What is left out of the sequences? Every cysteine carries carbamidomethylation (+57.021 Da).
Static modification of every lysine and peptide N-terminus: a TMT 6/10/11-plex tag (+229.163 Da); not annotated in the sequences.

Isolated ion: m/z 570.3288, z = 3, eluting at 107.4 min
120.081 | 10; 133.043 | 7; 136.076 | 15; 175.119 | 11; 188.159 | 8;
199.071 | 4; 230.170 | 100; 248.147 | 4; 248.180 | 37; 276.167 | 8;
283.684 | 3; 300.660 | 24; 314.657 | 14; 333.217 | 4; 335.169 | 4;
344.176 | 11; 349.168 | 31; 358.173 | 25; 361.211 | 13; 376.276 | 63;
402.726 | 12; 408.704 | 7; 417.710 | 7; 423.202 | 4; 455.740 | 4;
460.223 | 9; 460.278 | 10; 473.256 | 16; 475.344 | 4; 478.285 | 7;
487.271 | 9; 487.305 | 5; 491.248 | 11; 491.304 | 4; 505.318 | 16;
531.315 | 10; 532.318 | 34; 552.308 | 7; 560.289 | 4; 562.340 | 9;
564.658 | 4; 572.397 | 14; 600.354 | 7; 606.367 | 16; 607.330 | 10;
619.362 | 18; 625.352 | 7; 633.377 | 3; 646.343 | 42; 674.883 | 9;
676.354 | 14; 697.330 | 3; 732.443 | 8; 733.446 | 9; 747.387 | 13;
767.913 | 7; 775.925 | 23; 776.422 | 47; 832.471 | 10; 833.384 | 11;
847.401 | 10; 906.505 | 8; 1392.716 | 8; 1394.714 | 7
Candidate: MVADTISRTEK, high
Modified residues: only the fixed ones; Elemental formula: C67[13C]8H131N17[15N]2O23S; Explained intensity: 40%; Backbone bonds with an ion: 8 of 10; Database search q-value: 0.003; From protein: Villin-1 (VIL1, P09327); Precursor neutral mass: 1707.965 Da; Residues whose order the peaks leave open: I6-R8
Identified fragments:
230.17  whole tag
333.22  a1+
361.21  b1+
376.28  y1+
460.28  b2+
487.31  y2-H2O+
505.32  y2+
531.32  b3+
532.32  y7++
552.31  b8++
606.37  y3+
625.35  y9++
646.34  b4+
674.88  y10++
747.39  b5+
832.47  y5-NH3+

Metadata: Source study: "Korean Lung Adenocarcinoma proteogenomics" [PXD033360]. Organism(s): Homo sapiens. Recorded for this sample: material: lung tissue; clinical group: never-smoker lung adenocarcinoma without EGFR or ALK alteration; extract: tryptic peptides, high-pH reversed-phase fraction, global proteome; fraction: 3. Proteins were digested with trypsin. Acquisition: HCD on Q Exactive.